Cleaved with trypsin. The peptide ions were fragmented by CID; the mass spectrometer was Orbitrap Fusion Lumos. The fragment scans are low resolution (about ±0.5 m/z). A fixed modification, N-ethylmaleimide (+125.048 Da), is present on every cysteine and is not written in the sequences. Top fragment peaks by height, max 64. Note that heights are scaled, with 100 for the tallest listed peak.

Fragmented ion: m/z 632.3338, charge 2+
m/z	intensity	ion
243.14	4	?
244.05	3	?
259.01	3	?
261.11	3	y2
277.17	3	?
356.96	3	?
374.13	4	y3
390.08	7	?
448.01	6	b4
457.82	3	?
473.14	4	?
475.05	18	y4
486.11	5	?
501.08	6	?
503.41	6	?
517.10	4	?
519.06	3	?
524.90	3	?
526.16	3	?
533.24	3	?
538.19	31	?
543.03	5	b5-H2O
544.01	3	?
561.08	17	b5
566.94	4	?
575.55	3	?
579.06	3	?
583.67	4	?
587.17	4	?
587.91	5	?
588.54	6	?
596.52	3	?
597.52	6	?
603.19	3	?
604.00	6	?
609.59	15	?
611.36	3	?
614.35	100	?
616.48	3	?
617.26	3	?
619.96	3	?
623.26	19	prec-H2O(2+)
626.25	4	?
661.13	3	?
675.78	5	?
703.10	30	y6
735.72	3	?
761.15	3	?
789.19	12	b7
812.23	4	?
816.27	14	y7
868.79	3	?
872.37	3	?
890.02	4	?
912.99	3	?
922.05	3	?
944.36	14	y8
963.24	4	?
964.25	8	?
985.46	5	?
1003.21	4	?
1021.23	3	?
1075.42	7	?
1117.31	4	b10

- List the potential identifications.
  {"ATM[+15.9949]QIDITINK": 0.99}